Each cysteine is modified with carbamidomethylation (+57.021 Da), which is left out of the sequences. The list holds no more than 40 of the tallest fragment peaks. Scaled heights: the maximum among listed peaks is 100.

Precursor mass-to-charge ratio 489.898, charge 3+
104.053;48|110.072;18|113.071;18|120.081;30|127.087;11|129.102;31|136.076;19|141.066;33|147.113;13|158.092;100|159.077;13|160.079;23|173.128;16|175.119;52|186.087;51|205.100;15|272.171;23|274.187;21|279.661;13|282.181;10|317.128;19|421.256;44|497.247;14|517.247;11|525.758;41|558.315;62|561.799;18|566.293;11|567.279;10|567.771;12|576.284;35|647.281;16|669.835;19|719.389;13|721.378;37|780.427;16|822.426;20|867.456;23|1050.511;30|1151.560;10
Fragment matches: {"immonium M": 104.05, "immonium H": 110.07, "immonium F": 120.08, "immonium Y": 136.08, "int. TG-H2O": 141.07, "a2": 158.09, "int. TG": 159.08, "y1": 175.12, "b2": 186.09, "y2": 274.19, "y4++": 279.66, "b3": 317.13, "y3": 421.26, "y8++": 497.25, "y9-NH3++": 517.25, "y9++": 525.76, "y4": 558.32, "y10-H2O++": 567.28, "y10-NH3++": 567.77, "y10++": 576.28, "b12++": 647.28, "y5": 721.38, "y6": 822.43, "y9": 1050.51, "y10": 1151.56}
Putative peptide: NAMTGGNTYHFVR
Confidence in the match: 99%
Close rivals: none found
PTMs: none; Formula: C63H94N20O19S; Calculated mass: 1466.6725 Da; Intensity explained: 75%; Backbone bonds with an ion: 10 of 12; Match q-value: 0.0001; Source protein: Pyrophosphate--fructose 6-phosphate 1-phosphotransferase (TGGT1_226960, A0A125YKV5); Protein positions: 295-307; Species: Toxoplasma gondii

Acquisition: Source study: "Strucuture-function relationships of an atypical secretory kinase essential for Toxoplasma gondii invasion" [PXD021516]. Organism(s): Toxoplasma gondii GT1. Toxoplasma gondii tachyzoites with the rhoptry kinase RON13 knocked down were compared with parental parasites. RON4 was immunoprecipitated and analysed by mass spectrometry to study the RON complex. The study aims to show how RON13 affects phosphorylation and invasion. The digesting enzyme was trypsin. The instrument in this experiment was Q Exactive Plus.